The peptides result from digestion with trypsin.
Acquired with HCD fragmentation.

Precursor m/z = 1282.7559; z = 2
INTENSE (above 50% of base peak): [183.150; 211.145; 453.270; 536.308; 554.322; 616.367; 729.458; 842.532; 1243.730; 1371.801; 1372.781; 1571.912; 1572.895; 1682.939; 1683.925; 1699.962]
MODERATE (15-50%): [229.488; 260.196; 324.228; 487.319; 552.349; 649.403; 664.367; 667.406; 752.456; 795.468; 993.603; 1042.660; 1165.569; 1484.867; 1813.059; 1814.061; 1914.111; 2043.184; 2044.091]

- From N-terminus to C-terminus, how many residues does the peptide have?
  It contains 23 residues.

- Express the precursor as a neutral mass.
  Neutral mass: 2563.497 Da; formula: (m/z − 1.00728) × 2.

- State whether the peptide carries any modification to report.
  Nope.

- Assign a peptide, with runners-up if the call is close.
  VVPLLETIQSLQNSSIILENLLK
Estimated confidence: 99%

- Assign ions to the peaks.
  y2	260.196
y4	487.319
y5	616.367
y6	729.458
y7	842.532
y9	1042.660
y11	1243.730
y12	1371.801
y13	1484.867
y14	1571.912
y15	1699.962
y16	1813.059
y17	1914.111
b7	752.456
b9	993.603
y15-NH3	1682.939
internal PL-CO	183.150
internal PL	211.145
internal PLL	324.228
internal PLLE	453.270
internal PLLET	554.322
internal PLLETI	667.406
y16 isotope	1814.061

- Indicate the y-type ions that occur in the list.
  y2, y4, y5, y6, y7, y9, y11, y12, y13, y14, y15, y16 and y17.